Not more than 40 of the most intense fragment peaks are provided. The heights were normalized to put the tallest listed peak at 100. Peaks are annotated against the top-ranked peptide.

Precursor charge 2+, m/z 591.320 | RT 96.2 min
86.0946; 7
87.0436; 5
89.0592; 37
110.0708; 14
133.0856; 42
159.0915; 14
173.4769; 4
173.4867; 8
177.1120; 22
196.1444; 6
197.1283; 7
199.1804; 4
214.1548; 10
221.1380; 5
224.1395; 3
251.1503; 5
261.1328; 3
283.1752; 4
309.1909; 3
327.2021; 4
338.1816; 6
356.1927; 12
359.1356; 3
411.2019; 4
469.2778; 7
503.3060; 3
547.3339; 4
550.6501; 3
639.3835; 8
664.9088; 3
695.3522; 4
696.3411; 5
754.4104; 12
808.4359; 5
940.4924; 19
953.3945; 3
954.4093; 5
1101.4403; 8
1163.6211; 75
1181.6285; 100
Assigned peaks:
y3 +HSL: 356.1927
y4 +I: 469.2778
y6 +GI: 639.3835
y7 +D: 754.4104
y8 +W: 940.4924
y3-H2O: 338.1816
b2-H2O: 224.1395
b3-NH3: 411.2019
b6-H2O: 695.3522
b6-NH3: 696.3411
b7-H2O: 808.4359
a2: 214.1548
p: 1181.6285
int. WDG: 359.1356
imm L/I: 86.0946
imm H: 110.0708
imm W: 159.0915
Proposed peptide: QLWDGIIHSL, probability 99%
Modified residues: none
Formula: C55H84N14O15
Share of listed intensity explained: 47%
Bonds covered: 5 of 9
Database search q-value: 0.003
Protein: DEP domain-containing protein 4 (DEPDC4, Q8N2C3)
Species: Homo sapiens
Neutral mass: 1180.625 Da

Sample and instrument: In terms of species, the sample is from Homo sapiens. Sample details: run type: fraction series; strain: SK-N-MC expressing HLA-A*02:01; material: cells; health: Ewing sarcoma; treatment: untreated; extract: HLA class I peptides (bb7.2 immunoprecipitation); fraction: 9. The spectra come from peptides that were not subjected to protease digestion. MS instrument: Orbitrap Fusion.